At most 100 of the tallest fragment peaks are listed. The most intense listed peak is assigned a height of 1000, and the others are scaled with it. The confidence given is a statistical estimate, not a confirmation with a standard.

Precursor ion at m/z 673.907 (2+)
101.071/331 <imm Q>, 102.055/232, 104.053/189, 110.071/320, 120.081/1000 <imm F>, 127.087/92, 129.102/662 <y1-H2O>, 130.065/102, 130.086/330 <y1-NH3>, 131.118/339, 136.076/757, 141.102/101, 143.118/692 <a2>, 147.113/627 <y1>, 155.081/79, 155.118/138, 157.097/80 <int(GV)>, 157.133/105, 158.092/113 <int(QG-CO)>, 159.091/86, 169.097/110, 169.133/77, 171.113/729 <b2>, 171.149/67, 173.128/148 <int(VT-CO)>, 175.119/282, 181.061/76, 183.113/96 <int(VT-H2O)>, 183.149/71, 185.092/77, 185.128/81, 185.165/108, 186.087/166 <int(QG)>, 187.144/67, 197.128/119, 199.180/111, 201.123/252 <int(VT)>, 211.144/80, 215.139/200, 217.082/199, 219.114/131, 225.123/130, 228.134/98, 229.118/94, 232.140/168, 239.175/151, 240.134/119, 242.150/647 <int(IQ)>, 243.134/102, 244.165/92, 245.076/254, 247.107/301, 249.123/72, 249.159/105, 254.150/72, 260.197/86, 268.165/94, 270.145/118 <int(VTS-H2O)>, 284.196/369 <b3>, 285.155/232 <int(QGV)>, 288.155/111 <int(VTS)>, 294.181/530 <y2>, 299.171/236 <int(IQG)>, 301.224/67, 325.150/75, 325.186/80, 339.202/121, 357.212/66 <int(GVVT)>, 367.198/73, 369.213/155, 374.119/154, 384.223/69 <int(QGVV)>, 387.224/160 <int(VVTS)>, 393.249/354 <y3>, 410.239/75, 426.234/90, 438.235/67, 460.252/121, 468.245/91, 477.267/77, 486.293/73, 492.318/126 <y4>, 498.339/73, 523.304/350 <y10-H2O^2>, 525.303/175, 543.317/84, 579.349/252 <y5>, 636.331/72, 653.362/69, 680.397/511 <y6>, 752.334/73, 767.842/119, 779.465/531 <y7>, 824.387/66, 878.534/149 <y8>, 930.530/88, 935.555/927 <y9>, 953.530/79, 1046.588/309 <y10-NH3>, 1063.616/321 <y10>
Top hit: GLIQGVVTSVVFK (very high, 99%)
PTMs: none
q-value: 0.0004
Protein match: Spermidine/putrescine import ATP-binding protein PotA (potA, L7VNI4)
Protein positions: 289-301
Measured neutral mass: 1345.799 Da

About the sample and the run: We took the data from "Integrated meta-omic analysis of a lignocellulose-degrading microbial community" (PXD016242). Experimental condition: organism: SEM1b microbial consortium (Ruminiclostridium thermocellum, Coprothermobacter proteolyticus, Methanothermobacter thermautotrophicus and others); material: cells from culture; medium: spruce cellulose medium; time: 13 h. Digest: trypsin. Fragmentation by HCD; spectra measured on Q Exactive.